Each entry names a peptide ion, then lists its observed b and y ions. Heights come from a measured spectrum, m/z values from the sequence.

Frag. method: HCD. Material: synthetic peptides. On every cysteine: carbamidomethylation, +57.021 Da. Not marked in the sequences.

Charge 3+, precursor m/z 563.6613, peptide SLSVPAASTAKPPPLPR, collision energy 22
201.123	23	b2
288.155	7	b3
387.224	4	b4
603.354	1	y12(2+)
651.880	100	y13(2+)
676.414	4	y6
701.414	9	y14(2+)
744.930	86	y15(2+)

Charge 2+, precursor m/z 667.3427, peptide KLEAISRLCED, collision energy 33
242.186	19	b2
371.229	11	b3
399.745	2	b7(2+)
423.118	6	y3
442.266	6	b4
536.303	2	b9(2+)
555.350	4	b5
600.824	11	b10(2+)
603.295	2	y10(2+)
692.303	6	y5
779.335	45	y6
892.419	30	y7
963.456	60	y8
1092.499	100	y9
1205.583	64	y10

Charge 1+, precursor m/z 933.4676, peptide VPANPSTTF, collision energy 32
197.128	22	b2
267.134	14	y2
268.166	17	b3
368.182	8	y3
382.208	77	b4
479.261	10	b5
552.266	100	y5
566.293	14	b6
666.309	12	y6
667.341	6	b7
834.399	23	y8

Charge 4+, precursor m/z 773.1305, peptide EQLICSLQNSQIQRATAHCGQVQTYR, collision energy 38
175.119	79	y1
258.108	100	b2
338.182	12	y2
371.193	29	b3
567.289	21	y4
574.767	8	y9(2+)
666.357	21	y5
749.366	9	y19(3+)
774.378	42	y13(2+)
794.416	12	y6
838.408	17	y14(2+)
851.437	53	y7
894.950	13	y15(2+)
958.979	13	y16(2+)
972.482	8	b8
1002.495	39	y17(2+)
1011.468	52	y8
1059.516	43	y18(2+)
1086.525	6	b9
1123.546	36	y19(2+)
1148.527	16	y9
1180.088	12	y20(2+)
1219.564	10	y10
1223.604	14	y21(2+)
1303.619	18	y22(2+)
1320.611	8	y11
1391.648	13	y12

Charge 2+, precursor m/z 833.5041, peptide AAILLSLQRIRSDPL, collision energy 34
229.155	3	y2
256.166	8	b3
369.250	5	b4
618.401	2	b11(2+)
719.430	100	b13(2+)

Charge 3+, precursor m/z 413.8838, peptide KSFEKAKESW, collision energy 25
205.097	27	y1
292.129	10	y2
374.703	7	y6(2+)
474.761	7	b8(2+)
492.245	7	b4
512.759	13	y8(2+)
518.277	27	b9(2+)
549.267	10	y4
556.275	100	y9(2+)
620.304	27	y5
748.399	7	y6
877.441	3	y7

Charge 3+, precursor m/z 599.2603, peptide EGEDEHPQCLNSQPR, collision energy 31
175.119	3	y1
187.071	5	b2
244.135	3	y4(2+)
272.172	26	y2
400.230	8	y3
437.714	1	y7(2+)
487.262	52	y4
550.269	17	y9(2+)
601.305	100	y5
618.799	10	y10(2+)
683.320	7	y11(2+)
697.242	1	b6
714.389	24	y6
740.833	27	y12(2+)
805.355	11	y13(2+)
833.866	20	y14(2+)
874.420	18	y7
1002.479	3	y8
1099.531	24	y9

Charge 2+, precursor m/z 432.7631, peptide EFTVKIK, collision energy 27
147.113	31	y1
260.197	26	y2
277.118	11	b2
294.708	27	y5(2+)
368.242	14	y6(2+)
378.166	3	b3
388.292	64	y3
487.360	38	y4
588.408	100	y5
718.413	6	b6
735.476	9	y6

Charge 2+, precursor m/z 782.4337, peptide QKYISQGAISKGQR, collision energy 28
175.119	26	y1
257.161	10	b2
360.199	18	y3
420.224	42	b3
488.294	14	y4
516.283	26	y10(2+)
533.308	16	b4
572.825	6	y11(2+)
575.326	30	y5
654.357	36	y12(2+)
688.410	14	y6
718.404	18	y13(2+)
759.447	10	y7
816.469	50	y8
876.457	6	b8
944.527	34	y9
1031.559	100	y10
1144.643	44	y11
1307.707	64	y12

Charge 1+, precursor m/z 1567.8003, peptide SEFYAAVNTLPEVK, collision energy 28
246.181	8	y2
472.277	100	y4
527.214	7	b4
585.361	27	y5
598.251	12	b5
669.288	37	b6
686.408	22	y6
768.356	26	b7
800.451	31	y7
882.399	9	b8
899.520	15	y8
983.447	19	b9

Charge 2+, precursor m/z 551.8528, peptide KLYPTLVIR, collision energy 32
175.119	7	y1
242.186	8	b2
288.203	2	y2
349.732	11	y6(2+)
405.250	16	b3
431.263	7	y7(2+)
500.355	3	y4
601.403	8	y5
698.456	100	y6
861.519	67	y7
974.603	29	y8

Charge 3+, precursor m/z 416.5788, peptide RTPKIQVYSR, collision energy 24
175.119	7	y1
242.156	22	b4(2+)
258.156	12	b2
262.151	10	y2
298.698	37	b5(2+)
326.674	7	y5(2+)
362.727	12	b6(2+)
383.216	15	y6(2+)
412.261	17	b7(2+)
425.214	78	y3
483.304	88	b4
493.793	5	b8(2+)
495.790	7	y8(2+)
524.283	100	y4
546.314	15	y9(2+)
596.388	22	b5
652.341	98	y5
765.425	15	y6
990.573	5	y8

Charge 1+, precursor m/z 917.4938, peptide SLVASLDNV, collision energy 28
201.123	61	b2
232.129	24	y2
300.192	100	b3
347.156	24	y3
371.229	67	b4
458.261	53	b5
460.240	19	y4
547.272	25	y5
571.345	20	b6
618.309	32	y6
686.372	35	b7
717.378	14	y7
800.415	12	b8